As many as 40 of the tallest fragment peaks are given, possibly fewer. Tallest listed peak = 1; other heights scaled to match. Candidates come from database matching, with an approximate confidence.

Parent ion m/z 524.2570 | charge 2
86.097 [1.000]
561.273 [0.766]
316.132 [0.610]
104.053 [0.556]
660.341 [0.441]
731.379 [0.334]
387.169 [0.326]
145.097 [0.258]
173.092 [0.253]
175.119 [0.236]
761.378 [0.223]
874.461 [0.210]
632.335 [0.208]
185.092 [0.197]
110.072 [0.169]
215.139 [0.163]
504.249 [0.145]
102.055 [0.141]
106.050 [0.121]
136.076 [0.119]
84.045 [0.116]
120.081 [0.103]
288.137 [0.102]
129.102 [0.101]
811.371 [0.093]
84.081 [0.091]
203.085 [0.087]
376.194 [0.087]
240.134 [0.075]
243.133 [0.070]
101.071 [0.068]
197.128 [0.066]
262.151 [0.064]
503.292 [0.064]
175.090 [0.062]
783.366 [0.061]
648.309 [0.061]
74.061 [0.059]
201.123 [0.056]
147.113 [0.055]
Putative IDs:
- (+43.01)-AAMAVGGAGGSR, 0.75
- another sequence or form, 0.25
Precursor neutral mass: 1046.499 Da
Annotated peaks:
ion	m/z
y7	561.273
imm(M)	104.053
y8	660.341
y9	731.379
y1	175.119
y6	504.249
y4	376.194
y2	262.151

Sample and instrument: Sample species: Mus musculus. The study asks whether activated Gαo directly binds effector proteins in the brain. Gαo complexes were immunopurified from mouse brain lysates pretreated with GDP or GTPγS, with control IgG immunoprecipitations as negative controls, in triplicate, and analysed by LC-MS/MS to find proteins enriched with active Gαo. Sample conditions: material: whole brain lysate immunoprecipitate; treatment: anti-Gαo IP, GDP; dose: 100 µM nucleotide; extract: gel plug in-gel tryptic digest. Peptides were generated by digestion with trypsin. For these measurements the instrument was Q Exactive Plus.